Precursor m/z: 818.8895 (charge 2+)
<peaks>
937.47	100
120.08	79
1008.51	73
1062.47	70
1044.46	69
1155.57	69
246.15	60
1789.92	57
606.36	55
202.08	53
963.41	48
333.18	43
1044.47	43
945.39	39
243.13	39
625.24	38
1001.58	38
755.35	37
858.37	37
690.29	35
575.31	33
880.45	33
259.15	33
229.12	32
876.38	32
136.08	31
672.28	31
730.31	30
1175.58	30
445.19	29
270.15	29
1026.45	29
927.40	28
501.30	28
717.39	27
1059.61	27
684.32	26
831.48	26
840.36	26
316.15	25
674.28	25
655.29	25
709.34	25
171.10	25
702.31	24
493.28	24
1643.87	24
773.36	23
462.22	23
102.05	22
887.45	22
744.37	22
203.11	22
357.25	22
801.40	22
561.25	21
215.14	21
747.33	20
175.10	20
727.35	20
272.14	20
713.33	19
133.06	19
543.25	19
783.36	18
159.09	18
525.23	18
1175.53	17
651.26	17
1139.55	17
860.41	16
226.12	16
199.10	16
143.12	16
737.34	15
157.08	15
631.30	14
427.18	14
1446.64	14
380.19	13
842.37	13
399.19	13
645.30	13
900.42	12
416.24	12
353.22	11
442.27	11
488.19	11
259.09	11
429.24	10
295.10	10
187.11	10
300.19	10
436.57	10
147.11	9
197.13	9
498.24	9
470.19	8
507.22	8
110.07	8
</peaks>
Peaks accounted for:
* 246.15 = y(2)
* 333.18 = y(3)
* 462.22 = y(4)
* 575.31 = y(5)
* 561.25 = b(6)
* 690.29 = b(7)
* 876.38 = b(8)
* 963.41 = b(9)
* 1062.47 = b(10)
* 1175.58 = b(11)
* 229.12 = y(2)-NH3
* 316.15 = y(3)-NH3
* 445.19 = y(4)-NH3
* 543.25 = b(6)-H2O
* 672.28 = b(7)-H2O
* 858.37 = b(8)-H2O
* 945.39 = b(9)-H2O
* 1044.46 = b(10)-H2O
* 300.19 = internal-SVI
* 102.05 = Imm-E
* 159.09 = Imm-W
Candidate: TTSN[+0.9840]GVEWSVIESNL
Confidence in the match: high
Not ruled out: n/a
Theoretical neutral mass: 1635.7628 Da; Matched intensity: 27%; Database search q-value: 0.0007; Precursor neutral mass: 1635.764 Da; Residues whose order the peaks leave open: T1-V6, N14-L15

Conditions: For digestion, trypsin was used.